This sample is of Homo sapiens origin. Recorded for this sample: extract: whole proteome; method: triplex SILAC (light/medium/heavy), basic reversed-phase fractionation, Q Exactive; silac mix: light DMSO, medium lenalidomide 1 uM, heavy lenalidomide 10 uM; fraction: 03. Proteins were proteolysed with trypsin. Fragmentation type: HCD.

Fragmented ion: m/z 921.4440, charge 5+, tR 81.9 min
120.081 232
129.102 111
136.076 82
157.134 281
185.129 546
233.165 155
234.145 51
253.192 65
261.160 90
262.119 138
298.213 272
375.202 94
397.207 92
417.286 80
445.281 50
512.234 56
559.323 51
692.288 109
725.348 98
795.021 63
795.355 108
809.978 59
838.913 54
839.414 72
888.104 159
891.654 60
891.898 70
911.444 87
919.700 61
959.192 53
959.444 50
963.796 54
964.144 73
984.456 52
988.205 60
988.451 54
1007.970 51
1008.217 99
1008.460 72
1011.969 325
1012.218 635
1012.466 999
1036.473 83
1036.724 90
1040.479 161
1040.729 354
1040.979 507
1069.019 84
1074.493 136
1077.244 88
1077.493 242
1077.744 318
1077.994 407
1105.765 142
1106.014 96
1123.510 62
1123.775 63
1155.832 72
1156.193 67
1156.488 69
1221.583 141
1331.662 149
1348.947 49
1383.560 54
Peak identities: 234.145 y2 | 397.207 y3 | 512.234 y4 | 725.348 y6 | 911.444 y8 | 1074.493 y9 | 1221.583 y10 | 1012.466 y17(2+) | 1069.019 y18(2+) | 1331.662 y22(2+) | 888.104 y22(3+) | 1348.947 y33(3+) | 185.129 b2 | 298.213 b3 | 445.281 b4 | 559.323 b5 | 988.451 b25(3+) | 129.102 y1-H2O | 157.134 a2 | 417.286 a4 | 375.202 int LFN | 120.081 F immonium | 136.076 Y immonium
Best candidate: LALFNPDVC(cam)WDRNNPEPWNKLGPNDQYKFYSVNVDYSK (strong)
Matched intensity: 42%
Source protein: Cytochrome c oxidase subunit NDUFA4 (NDUFA4, O00483)
Organism: Homo sapiens
Observed mass: 4602.184 Da
Residues whose order the peaks leave open: L1-A2, P6-E16, P17-K20, G22-D25, Q26-K28, S31-V32, N33-V34, S37-K38